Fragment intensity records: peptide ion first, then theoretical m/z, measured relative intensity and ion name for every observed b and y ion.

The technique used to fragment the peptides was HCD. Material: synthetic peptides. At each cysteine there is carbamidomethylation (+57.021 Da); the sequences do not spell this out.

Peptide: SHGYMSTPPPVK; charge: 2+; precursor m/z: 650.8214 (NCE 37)
- (147.113,15) (y1)
- (225.098,100) (b2)
- (246.181,4) (y2)
- (282.120,33) (b3)
- (343.234,25) (y3)
- (431.182,3) (b8^2)
- (440.287,59) (y4)
- (445.183,14) (b4)
- (479.708,1) (b9^2)
- (537.340,92) (y5)
- (576.224,10) (b5)
- (607.305,7) (y11^2)
- (638.387,4) (y6)
- (663.255,3) (b6)
- (725.419,5) (y7)
- (764.303,14) (b7)
- (856.460,8) (y8)
- (861.356,1) (b8)
- (1019.523,5) (y9)
- (1076.544,20) (y10)

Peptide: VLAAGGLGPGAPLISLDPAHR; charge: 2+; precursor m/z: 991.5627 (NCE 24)
- (175.119,12) (y1)
- (213.160,5) (b2)
- (284.197,11) (b3)
- (312.178,6) (y2)
- (355.234,5) (b4)
- (383.215,2) (y3)
- (412.255,5) (b5)
- (469.277,20) (b6)
- (480.268,100) (y4)
- (559.819,2) (y10^2)
- (582.361,31) (b7)
- (595.295,12) (y5)
- (639.382,26) (b8)
- (672.375,11) (y13^2)
- (700.886,18) (y14^2)
- (708.379,5) (y6)
- (757.428,7) (y15^2)
- (785.939,11) (y16^2)
- (793.457,6) (b10)
- (795.411,32) (y7)
- (814.449,14) (y17^2)
- (849.968,16) (y18^2)
- (864.494,43) (b11)
- (885.487,23) (y19^2)
- (908.495,11) (y8)
- (942.029,3) (y20^2)
- (1021.579,3) (y9)
- (1074.631,4) (b13)
- (1118.632,80) (y10)
- (1187.715,9) (b14)
- (1189.669,6) (y11)
- (1246.690,4) (y12)
- (1274.747,2) (b15)
- (1343.743,51) (y13)
- (1387.831,2) (b16)
- (1400.765,62) (y14)
- (1502.858,11) (b17)
- (1513.849,5) (y15)
- (1570.870,4) (y16)
- (1627.891,8) (y17)
- (1698.929,1) (y18)
- (1808.006,3) (b20)

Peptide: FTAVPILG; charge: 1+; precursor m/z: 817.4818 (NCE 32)
- (189.123,12) (y2)
- (249.123,10) (b2)
- (302.207,6) (y3)
- (320.160,27) (b3)
- (399.260,100) (y4)
- (419.229,12) (b4)
- (498.329,4) (y5)
- (516.282,2) (b5)
- (629.366,4) (b6)

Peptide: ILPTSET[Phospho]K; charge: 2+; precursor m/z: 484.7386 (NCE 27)
- (147.113,2) (y1)
- (227.175,34) (b2)
- (328.127,1) (y2)
- (371.655,63) (y6^2)
- (428.197,3) (y7^2)
- (544.201,4) (y4)
- (645.249,3) (y5)
- (742.302,100) (y6)
- (855.386,3) (y7)

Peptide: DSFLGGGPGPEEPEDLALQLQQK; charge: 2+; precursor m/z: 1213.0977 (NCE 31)
- (147.113,6) (y1)
- (203.066,4) (b2)
- (275.171,29) (y2)
- (350.135,29) (b3)
- (403.230,27) (y3)
- (463.219,5) (b4)
- (516.314,65) (y4)
- (520.240,3) (b5)
- (577.262,2) (b6)
- (634.283,8) (b7)
- (641.854,2) (y11^2)
- (644.373,48) (y5)
- (731.336,2) (b8)
- (757.457,43) (y6)
- (788.357,7) (b9)
- (819.423,13) (y14^2)
- (828.494,36) (y7)
- (847.933,2) (y15^2)
- (896.460,67) (y16^2)
- (924.971,20) (y17^2)
- (941.578,26) (y8)
- (953.481,3) (y18^2)
- (981.992,4) (y19^2)
- (1014.453,5) (b11)
- (1038.534,3) (y20^2)
- (1056.605,12) (y9)
- (1143.495,6) (b12)
- (1185.647,3) (y10)
- (1282.700,100) (y11)
- (1411.743,16) (y12)
- (1540.785,3) (y13)
- (1597.702,2) (b16)
- (1637.838,17) (y14)
- (1694.859,7) (y15)
- (1791.912,11) (y16)
- (1848.934,2) (y17)
- (1905.955,2) (y18)
- (1962.977,4) (y19)

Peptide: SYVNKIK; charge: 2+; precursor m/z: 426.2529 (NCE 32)
- (147.113,14) (y1)
- (251.103,44) (b2)
- (260.197,15) (y2)
- (382.737,6) (y6^2)
- (388.292,10) (y3)
- (502.335,46) (y4)
- (601.403,100) (y5)

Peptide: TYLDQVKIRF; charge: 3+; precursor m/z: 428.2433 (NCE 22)
- (265.118,8) (b2)
- (395.750,3) (y6^2)
- (435.271,1) (y3)
- (453.264,10) (y7^2)
- (509.806,100) (y8^2)
- (563.366,2) (y4)
- (591.338,26) (y9^2)
- (662.435,1) (y5)

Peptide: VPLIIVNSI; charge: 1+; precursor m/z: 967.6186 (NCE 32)
- (197.128,26) (b2)
- (219.134,2) (y2)
- (310.213,76) (b3)
- (333.177,5) (y3)
- (423.297,100) (b4)
- (432.245,2) (y4)
- (536.381,76) (b5)
- (545.329,2) (y5)
- (635.449,15) (b6)
- (749.492,5) (b7)
- (836.524,2) (b8)

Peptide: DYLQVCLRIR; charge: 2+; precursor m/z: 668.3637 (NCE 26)
- (175.119,9) (y1)
- (279.098,8) (b2)
- (392.182,2) (b3)
- (520.240,3) (b4)
- (529.319,5) (y8^2)
- (610.850,100) (y9^2)
- (619.309,2) (b5)
- (816.487,2) (y6)
- (944.546,2) (y7)
- (1161.609,8) (b9)